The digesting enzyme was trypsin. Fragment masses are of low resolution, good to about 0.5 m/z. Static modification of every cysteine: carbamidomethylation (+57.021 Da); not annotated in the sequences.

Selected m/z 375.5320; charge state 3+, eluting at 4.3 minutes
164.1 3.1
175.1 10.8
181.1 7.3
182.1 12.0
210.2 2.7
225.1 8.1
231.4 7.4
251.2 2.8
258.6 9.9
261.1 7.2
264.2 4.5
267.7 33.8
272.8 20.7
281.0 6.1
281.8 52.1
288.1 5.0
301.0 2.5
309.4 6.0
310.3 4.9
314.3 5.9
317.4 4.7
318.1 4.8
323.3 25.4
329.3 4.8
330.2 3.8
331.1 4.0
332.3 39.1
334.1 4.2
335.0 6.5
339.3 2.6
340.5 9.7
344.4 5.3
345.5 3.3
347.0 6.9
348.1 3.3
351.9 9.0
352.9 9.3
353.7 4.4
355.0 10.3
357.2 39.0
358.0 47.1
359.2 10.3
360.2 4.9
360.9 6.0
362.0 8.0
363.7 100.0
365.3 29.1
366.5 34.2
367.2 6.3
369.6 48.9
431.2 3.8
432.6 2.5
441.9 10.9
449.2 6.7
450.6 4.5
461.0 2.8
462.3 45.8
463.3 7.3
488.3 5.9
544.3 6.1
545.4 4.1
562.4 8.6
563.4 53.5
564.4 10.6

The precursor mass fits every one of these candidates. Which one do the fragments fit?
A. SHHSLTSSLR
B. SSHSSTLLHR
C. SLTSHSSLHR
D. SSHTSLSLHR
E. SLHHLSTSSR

A = SHHSLTSSLR.

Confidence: near certain
Assigned peaks: 563.4 [y5] | 281.8 [b5^2] | 369.6 [precursor-H2O^3] | 462.3 [y4] | 332.3 [b6^2] | 323.3 [b6-H2O^2] | 272.8 [b5-H2O^2] | 441.9 [y8-H2O^2] | 175.1 [y1] | 564.4 [y5+i] | 562.4 [b5] | 225.1 [b2] | 362.0 [b3] | 463.3 [y4+i] | 449.2 [b4] | 288.1 [y2] | 431.2 [b4-H2O]